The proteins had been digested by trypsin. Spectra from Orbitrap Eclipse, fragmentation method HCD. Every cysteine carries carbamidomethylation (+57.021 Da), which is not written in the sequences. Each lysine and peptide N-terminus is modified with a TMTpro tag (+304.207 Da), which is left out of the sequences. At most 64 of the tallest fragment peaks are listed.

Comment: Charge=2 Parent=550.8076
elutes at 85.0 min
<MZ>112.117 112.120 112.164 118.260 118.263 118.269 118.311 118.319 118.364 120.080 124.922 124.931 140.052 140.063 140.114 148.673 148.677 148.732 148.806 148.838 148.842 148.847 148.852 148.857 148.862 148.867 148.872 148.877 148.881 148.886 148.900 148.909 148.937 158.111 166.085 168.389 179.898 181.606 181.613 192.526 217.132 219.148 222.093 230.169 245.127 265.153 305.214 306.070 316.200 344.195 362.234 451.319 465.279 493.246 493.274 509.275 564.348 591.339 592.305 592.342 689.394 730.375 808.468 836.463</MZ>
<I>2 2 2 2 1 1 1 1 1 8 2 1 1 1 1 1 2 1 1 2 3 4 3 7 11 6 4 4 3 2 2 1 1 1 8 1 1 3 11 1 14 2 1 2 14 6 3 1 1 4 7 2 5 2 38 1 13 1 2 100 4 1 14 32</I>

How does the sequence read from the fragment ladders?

A precursor at m/z 550.8076 with charge 2+ means a neutral mass of 1099.601 Da.

y series read C-terminus first; origin at water plus a proton (19.018):
y1 166.085: +147.067 = F
y2 265.153: +99.068 = V
y4 509.275: +244.122 = a gap that fits F + P, or L/I + M (order open)
Between the last y ion and the whole peptide (MH+): 591.33 = a gap that fits M + R, or T + W, after taking off the terminal +304.21 (order open)

b ions, from the N-terminus, starting at a proton (1.007):
b1 362.234: +361.227 = G with the terminal +304.21
b2 493.274: +131.040 = M
b3 592.342: +99.068 = V
b4 689.394: +97.052 = P
b5 836.463: +147.069 = F
Last b ion to MH+ minus water: 246.13 = a gap that fits F + V (order open)

The peptide assignment is GMVPFVF, for which the calculated mass is 1099.606 Da.

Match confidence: confident, 98%
Assignments:
| m/z | ion |
|---|---|
| 592.34 | b3 |
| 493.27 | b2 |
| 836.46 | b5 |
| 217.13 | internal-PF-CO |
| 808.47 | a5 |
| 245.13 | internal-PF |
| 564.35 | a3 |
| 120.08 | imm(F) |
| 166.09 | y1 |
| 362.23 | b1 |
| 265.15 | y2 |
| 465.28 | a2 |
| 689.39 | b4 |
| 344.20 | internal-VPF |
| 305.21 | cleaved tag |
| 509.28 | y4 |